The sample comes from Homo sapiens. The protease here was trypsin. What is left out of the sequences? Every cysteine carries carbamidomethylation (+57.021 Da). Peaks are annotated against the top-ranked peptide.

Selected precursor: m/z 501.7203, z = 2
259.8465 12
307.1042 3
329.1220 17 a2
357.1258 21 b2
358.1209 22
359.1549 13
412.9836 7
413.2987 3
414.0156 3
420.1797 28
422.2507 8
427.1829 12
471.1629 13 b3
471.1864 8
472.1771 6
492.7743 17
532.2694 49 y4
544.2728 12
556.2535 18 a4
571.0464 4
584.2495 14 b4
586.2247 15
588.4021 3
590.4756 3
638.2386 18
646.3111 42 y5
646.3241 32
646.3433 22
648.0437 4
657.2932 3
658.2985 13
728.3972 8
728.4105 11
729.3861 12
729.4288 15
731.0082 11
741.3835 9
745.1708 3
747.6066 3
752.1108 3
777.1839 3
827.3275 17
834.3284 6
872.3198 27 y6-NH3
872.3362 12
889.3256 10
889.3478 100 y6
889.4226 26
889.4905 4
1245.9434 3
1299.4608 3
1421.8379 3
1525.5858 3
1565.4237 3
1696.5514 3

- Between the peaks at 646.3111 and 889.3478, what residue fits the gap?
  Peak-to-peak difference 243.0367; matches tyrosine (Y) with phosphorylation, residue mass 243.0297.

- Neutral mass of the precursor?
  1001.426 Da [(m/z − 1.00728) × 2].

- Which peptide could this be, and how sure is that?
  IY[+79.9663]NIEDR
Confidence in the match: 98%

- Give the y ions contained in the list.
  y4, y5 and y6.

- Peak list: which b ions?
  b2, b3 and b4.

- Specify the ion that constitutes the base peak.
  m/z 889.3478 corresponds to y6, i.e. the last 6 residues (YNIEDR), charge 1+.

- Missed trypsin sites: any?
  No missed sites.